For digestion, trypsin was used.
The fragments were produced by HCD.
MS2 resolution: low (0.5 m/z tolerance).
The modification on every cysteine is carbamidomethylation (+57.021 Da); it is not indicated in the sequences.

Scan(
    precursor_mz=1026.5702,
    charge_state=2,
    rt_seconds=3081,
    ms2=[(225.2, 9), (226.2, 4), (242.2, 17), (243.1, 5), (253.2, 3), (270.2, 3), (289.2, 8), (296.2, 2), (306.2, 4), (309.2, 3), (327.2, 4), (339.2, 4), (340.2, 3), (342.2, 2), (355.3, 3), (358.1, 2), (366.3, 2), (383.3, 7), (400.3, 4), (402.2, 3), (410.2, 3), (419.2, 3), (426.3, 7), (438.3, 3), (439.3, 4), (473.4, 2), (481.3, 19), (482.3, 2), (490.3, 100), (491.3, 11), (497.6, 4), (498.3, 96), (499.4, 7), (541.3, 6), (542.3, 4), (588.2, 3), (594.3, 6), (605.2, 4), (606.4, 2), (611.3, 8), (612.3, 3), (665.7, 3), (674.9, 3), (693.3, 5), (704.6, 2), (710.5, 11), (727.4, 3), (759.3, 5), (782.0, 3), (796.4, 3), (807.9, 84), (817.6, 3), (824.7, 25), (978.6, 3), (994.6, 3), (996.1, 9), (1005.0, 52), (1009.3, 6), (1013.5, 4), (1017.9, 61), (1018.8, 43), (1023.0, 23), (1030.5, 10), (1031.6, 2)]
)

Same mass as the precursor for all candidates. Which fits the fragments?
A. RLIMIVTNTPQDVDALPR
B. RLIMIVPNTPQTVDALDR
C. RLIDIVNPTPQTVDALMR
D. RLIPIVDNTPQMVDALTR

The peptide is RLIDIVNPTPQTVDALMR (C). Matches among the b and y ions: 2 for A, 2 for B, 16 for C and 6 for D.

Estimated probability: 0.99
Annotation:
242.2,a2
253.2,b2-17
270.2,b2
306.2,y2
355.3,a3
366.3,b3-17
383.3,b3
402.2,y3-17
419.2,y3
481.3,b4-17
482.3,b4-17 13C
490.3,y4
491.3,y4 13C
498.3,b4
499.4,b4 13C
594.3,b5-17
605.2,y5
611.3,b5
612.3,b5 13C
693.3,b6-17
704.6,y6
710.5,b6
824.7,b7
1013.5,y9-17
1017.9,p-18^2+
1030.5,y9
1031.6,y9 13C